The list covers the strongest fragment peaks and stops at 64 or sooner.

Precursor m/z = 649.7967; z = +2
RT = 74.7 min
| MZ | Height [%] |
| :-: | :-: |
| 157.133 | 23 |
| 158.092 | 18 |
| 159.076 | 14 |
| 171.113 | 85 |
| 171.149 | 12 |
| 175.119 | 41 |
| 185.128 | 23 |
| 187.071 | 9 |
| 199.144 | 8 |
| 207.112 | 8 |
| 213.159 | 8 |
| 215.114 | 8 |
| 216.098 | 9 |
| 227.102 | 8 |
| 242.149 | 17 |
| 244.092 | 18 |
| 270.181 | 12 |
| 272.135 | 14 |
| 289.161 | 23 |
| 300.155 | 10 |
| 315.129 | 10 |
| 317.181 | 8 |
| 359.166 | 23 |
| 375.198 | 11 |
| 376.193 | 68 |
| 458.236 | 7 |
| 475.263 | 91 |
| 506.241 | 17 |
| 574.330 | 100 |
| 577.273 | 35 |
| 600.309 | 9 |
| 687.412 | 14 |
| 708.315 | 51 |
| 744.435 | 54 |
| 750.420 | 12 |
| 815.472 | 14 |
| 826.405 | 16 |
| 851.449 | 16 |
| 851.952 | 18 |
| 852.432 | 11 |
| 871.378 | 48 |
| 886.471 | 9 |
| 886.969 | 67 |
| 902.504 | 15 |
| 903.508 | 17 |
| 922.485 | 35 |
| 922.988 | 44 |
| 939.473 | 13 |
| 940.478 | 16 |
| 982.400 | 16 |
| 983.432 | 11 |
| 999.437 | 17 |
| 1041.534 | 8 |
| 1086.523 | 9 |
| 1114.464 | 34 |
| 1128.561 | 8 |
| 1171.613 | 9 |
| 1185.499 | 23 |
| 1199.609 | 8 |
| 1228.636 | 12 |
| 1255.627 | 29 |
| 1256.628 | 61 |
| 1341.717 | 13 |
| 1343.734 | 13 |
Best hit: IADQYMAMAER
Certainty: 99%
Calculated mass: 1297.5795 Da | Precursor mass error: -0.5 ppm | Explained intensity: 24% | Protein match: Aminomethyl transferase family protein (SPO0635, Q5LVR5) | Protein positions: 312-322 | Organism: Ruegeria pomeroyi | Order not fixed by the main ion series: A9-E10
Annotated peaks:
| m/z | ion |
|---|---|
| 157.133 | a2 |
| 158.092 | y1-NH3 |
| 175.119 | y1 |
| 185.128 | b2 |
| 300.155 | b3 |
| 315.129 | ADQ internal |
| 375.198 | y3 |
| 506.241 | y4 |
| 577.273 | y5 |
| 708.315 | y6 |
| 871.378 | y7 |
| 999.437 | y8 |
| 1114.464 | y9 |
| 1185.499 | y10 |

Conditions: The study's record names Alteromonas macleodii and Ruegeria pomeroyi DSS-3. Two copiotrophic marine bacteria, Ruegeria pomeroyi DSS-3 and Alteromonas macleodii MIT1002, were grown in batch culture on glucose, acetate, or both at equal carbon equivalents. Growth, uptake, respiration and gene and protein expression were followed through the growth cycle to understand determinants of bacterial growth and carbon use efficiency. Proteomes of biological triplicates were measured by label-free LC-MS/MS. Sample details: strain: DSS-3; material: cells; medium: acetate. Digest: trypsin. MS/MS acquired on Orbitrap Fusion.